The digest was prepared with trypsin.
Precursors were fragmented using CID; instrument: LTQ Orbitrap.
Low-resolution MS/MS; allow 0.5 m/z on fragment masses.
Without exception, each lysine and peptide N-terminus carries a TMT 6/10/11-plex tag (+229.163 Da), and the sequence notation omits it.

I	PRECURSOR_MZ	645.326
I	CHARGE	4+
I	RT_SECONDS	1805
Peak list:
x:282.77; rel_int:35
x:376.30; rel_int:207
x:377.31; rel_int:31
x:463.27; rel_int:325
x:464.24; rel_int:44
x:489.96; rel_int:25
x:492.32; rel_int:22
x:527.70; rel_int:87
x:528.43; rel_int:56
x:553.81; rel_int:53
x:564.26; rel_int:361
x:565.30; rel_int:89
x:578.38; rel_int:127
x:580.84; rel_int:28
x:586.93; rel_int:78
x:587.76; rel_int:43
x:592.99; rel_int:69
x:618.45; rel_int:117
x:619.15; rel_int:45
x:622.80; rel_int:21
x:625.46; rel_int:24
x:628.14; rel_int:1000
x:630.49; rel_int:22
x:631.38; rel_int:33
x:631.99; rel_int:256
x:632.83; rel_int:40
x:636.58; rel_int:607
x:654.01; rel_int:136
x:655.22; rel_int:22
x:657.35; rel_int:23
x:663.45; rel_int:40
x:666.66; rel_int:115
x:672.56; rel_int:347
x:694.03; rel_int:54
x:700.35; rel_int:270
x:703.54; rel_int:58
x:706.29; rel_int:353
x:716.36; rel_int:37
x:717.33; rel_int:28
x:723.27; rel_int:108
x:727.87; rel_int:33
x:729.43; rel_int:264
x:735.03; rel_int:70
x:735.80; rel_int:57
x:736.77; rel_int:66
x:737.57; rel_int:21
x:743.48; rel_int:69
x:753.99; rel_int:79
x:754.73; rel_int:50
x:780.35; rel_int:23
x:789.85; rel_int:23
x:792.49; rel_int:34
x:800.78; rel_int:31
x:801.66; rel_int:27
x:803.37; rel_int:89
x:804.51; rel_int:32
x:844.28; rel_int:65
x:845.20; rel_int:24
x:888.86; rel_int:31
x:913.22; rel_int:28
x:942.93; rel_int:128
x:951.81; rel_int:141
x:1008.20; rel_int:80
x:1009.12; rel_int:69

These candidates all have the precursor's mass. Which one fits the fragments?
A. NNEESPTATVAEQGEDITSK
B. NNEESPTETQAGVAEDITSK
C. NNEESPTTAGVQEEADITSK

Option A, NNEESPTATVAEQGEDITSK. Matched b and y ions stand at 16 for A, 10 for B and 12 for C.

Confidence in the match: 0.99
Ion assignments:
- y1, 376.30
- y1 13C, 377.31
- y2, 463.27
- y2 13C, 464.24
- y3, 564.26
- y3 13C, 565.30
- y9++, 618.45
- b10-H2O++, 628.14
- b10++, 636.58
- y10++, 654.01
- b11++, 672.56
- y11++, 703.54
- b4, 716.36
- y12++, 753.99
- y5, 792.49
- b5, 803.37
- b5 13C, 804.51
- b16-H2O++ or b16-NH3++, 942.93
- b16++, 951.81
- b17++, 1008.20